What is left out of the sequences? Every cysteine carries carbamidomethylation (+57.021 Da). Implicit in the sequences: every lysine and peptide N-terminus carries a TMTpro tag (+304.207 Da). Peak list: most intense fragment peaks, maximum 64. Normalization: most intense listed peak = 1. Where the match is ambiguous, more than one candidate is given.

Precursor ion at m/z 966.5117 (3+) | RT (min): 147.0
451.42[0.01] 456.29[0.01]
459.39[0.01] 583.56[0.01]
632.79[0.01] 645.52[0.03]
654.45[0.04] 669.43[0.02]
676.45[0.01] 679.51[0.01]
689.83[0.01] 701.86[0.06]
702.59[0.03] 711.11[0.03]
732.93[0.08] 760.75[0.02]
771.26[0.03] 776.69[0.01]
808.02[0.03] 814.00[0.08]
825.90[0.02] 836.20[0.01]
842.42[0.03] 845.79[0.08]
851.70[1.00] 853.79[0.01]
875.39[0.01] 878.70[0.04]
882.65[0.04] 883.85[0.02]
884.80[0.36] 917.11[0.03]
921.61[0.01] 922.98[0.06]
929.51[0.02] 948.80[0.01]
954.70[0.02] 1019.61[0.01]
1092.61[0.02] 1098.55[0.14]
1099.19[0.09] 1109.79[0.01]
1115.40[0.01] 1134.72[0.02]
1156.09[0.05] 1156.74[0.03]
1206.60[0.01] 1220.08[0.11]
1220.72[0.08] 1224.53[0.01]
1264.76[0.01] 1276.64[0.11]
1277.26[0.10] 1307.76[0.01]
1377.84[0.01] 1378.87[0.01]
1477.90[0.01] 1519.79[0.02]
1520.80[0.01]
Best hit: NYSPYYNTIDDLKDQIVDL
P(correct): 0.90
Modified residues: only the fixed ones
Molecular formula: C119[13C]14H203N25[15N]4O42
Calculated monoisotopic mass: 2896.4992 Da
Precursor error: +4.9 ppm
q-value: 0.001
Measured neutral mass: 2896.513 Da
Specificity: one end was not made by the enzyme
Order taken from the database: N1-Y6, N7-I9, D18-L19
What each peak is: 701.86 -> b9-H2O^2+ | 711.11 -> b9^2+ | 825.90 -> b11^2+ | 851.70 -> b16^3+ | 882.65 -> b12^2+ | 884.80 -> b17^3+ | 1092.61 -> b6 | 1098.55 -> b13^2+ | 1134.72 -> y7 | 1156.09 -> b14^2+ | 1220.08 -> b15^2+ | 1276.64 -> b16^2+

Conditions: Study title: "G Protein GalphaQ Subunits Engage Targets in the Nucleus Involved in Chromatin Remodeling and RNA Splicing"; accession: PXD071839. Source organism: Homo sapiens. Sample details: strain: HEK293A; material: cells; extract: streptavidin pulldown of biotinylated proteins; multiplexed conditions: Galphaq(Q209L)-TurboID, Galphaq(wild type)-TurboID, TurboID-CaaX control. Cleaved with trypsin. MS2 spectra: CID, acquired on Orbitrap Fusion. MS2 resolution: low (0.5 m/z tolerance).